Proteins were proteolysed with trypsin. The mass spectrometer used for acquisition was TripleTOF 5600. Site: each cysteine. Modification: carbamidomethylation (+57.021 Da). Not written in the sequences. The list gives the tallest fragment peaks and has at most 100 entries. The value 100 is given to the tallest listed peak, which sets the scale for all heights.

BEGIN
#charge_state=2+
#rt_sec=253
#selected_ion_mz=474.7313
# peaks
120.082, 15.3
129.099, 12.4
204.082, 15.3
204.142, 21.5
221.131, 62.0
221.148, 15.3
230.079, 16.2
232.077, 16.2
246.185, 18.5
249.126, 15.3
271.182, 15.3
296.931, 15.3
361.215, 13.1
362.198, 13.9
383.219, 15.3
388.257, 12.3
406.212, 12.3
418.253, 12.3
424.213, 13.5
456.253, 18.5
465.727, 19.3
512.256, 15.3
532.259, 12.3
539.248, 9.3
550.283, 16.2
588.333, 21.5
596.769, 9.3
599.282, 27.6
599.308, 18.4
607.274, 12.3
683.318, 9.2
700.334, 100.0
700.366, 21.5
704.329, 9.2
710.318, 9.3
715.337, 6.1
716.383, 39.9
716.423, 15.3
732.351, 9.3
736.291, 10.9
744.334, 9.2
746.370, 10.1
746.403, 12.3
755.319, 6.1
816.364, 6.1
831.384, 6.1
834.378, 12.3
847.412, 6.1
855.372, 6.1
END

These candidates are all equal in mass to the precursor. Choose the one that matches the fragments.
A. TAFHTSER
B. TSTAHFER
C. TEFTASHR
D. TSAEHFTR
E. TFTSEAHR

The peptide is TFTSEAHR (E). Count the b and y ions that match: 2 for A, 2 for B, 2 for C, 2 for D and 7 for E.

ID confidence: 98%
Ions assigned:
mz,ion
120.08,immonium F
221.13,a2+
249.13,b2+
383.22,y3+
424.21,y7++
465.73,precursor-H2O++
512.26,y4+
599.28,y5+
683.32,y6-NH3+
700.33,y6+
847.41,y7+